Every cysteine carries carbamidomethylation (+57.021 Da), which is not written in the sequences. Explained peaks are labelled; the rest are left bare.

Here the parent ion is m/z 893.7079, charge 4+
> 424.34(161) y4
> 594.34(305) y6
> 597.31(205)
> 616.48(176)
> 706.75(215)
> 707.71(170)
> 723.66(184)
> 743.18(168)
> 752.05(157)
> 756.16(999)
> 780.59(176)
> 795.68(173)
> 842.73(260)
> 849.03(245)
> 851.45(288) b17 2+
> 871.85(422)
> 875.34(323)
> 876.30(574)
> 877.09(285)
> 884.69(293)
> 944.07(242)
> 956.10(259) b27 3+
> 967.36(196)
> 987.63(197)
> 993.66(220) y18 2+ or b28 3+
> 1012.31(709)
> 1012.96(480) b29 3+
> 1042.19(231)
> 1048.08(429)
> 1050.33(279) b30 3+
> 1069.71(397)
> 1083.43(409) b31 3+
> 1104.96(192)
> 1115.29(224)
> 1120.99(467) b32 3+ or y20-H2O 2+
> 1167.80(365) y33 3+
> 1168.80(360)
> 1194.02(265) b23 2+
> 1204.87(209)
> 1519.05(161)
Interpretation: AASSLTGDNATIPNHK(+8.01)DITDQLDYEGELGIVIGK(+8.01)
Est. probability: 0.90
Mods: a heavy SILAC label on K16 and a heavy SILAC label on K34 | Molecular formula: C141[13C]12H247N37[15N]4O56 | Monoisotopic mass: 3570.8024 Da | Mass error: +0.0 ppm | Bond coverage: 8 of 33 | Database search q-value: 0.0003 | Protein match: Uncharacterized protein SAV0968 (SAV0968, Q99VC2) | Position in protein: 122-155 | Neutral mass: 3570.802 Da

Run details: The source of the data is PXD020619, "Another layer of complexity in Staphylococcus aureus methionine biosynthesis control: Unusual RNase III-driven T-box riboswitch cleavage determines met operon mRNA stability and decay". Sample: Staphylococcus aureus subsp. aureus str. Newman. The sample: strain: Newman; material: cells; medium: chemically defined medium without methionine; treatment: methionine addition after methionine deprivation; dose: 10 mM methionine. Protein cleavage by trypsin. Fragment m/z values are accurate only to about 0.5.